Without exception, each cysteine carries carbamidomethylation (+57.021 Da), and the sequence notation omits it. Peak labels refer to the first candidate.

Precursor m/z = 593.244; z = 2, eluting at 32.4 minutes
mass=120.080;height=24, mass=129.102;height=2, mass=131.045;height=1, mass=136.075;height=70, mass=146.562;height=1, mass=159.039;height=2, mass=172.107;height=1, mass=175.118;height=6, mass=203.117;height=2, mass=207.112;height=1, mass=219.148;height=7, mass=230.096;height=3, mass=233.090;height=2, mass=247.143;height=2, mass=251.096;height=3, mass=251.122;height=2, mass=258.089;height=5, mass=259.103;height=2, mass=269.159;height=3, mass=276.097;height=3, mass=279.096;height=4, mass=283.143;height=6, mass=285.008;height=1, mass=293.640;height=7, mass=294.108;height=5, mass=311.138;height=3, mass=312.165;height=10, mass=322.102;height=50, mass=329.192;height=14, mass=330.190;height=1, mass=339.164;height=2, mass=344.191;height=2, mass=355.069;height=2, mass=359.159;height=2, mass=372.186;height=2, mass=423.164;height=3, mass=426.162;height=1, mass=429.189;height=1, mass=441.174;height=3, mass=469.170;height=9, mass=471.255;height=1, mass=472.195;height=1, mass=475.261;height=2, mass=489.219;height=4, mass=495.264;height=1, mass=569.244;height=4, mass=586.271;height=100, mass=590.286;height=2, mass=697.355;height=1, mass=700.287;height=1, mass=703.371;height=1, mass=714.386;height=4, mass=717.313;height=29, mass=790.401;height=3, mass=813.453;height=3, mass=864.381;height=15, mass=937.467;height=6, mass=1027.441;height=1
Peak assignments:
175.118: y1
329.192: y3
489.219: y4
586.271: y5
293.640: y5++
717.313: y6
359.159: y6++
864.381: y7
1027.441: y8
159.039: b1
322.102: b2
469.170: b3
312.165: y3-NH3
472.195: y4-NH3
569.244: y5-NH3
700.287: y6-NH3
131.045: a1
294.108: a2
441.174: a3
230.096: internal-PC-CO
258.089: internal-PC
283.143: internal-YF-CO
311.138: internal-YF
120.080: imm. F
136.075: imm. Y
Suggested sequence: [Carbamyl]-DYFMPCPGR, strong, 90%
Chemical formula: C51H72N14O15S2 | Matched intensity: 83% | Bonds covered: 7 of 8 | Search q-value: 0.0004 | Protein: Hemopexin (HPX, P02790) | Organism: Homo sapiens | Observed mass: 1184.473 Da

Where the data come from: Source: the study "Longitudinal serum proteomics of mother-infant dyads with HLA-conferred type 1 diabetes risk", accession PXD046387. Sample: Homo sapiens. Sample details: material: serum; clinical group: HLA-conferred type 1 diabetes risk; time: time of delivery. Proteins were cut into peptides with trypsin. Precursors were fragmented using HCD; instrument: Q Exactive HF.